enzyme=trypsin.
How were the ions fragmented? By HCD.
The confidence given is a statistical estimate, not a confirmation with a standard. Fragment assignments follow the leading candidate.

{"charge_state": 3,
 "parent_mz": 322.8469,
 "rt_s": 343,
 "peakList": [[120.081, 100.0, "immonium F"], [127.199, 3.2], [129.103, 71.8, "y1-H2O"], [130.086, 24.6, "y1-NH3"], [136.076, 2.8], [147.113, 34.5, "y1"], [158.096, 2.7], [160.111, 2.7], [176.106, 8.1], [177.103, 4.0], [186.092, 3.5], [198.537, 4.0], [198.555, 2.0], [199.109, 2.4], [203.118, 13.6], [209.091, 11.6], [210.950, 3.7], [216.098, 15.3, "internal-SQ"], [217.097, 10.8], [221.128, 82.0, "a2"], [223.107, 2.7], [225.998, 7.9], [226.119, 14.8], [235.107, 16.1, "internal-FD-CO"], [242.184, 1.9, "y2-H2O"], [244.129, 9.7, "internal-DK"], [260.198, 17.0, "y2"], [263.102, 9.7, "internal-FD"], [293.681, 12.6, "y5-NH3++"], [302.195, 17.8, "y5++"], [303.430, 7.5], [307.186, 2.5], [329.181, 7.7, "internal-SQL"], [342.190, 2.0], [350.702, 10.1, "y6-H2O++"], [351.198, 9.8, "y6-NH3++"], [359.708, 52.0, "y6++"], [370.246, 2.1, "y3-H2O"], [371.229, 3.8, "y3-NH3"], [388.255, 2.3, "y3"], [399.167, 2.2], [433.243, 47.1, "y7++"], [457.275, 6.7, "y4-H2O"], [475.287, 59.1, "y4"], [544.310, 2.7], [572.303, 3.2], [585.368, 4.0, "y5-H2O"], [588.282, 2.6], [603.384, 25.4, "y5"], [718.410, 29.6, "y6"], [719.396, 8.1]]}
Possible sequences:
- TFDKSQLK | 99%
Molecular formula: C43H71N11O14; Calculated monoisotopic mass: 965.5182 Da; Mass error: +0.7 ppm; Matched intensity: 84%; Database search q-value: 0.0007; Neutral mass: 965.519 Da; Order not fixed by the main ion series: none